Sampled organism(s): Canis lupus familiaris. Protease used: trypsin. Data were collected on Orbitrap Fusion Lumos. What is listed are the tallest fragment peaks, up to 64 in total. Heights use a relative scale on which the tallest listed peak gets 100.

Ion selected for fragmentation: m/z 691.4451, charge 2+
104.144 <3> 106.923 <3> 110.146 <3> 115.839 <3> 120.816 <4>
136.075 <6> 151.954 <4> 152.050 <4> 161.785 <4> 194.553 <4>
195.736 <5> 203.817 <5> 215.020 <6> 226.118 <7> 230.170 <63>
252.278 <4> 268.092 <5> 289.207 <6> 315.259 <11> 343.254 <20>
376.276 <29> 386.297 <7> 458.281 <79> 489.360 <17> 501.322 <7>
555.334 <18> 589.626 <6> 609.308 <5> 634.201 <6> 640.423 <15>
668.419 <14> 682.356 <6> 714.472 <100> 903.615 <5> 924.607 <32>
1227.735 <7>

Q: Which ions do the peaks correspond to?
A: 226.118 = PQ internal, 230.170 = whole tag, 315.259 = a1, 343.254 = b1, 376.276 = y1, 458.281 = b2, 489.360 = y2, 555.334 = b3, 640.423 = a4, 668.419 = b4, 714.472 = y4, 924.607 = y6

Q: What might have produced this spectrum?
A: (+229.16)-LDPIPQLK(+229.16) (0.99)

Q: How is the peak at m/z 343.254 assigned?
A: m/z 343.254: b1, the first residue (L), charge 1+.

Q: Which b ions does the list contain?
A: b1, b2, b3 and b4.

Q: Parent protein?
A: Store-operated calcium entry-associated regulatory factor (A0A8C0Q1C1), residues 245 to 252 (other genes whose proteins hold it: 3).

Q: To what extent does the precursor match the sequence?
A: Since the calculated m/z is 691.4446, the error works out to +0.7 ppm.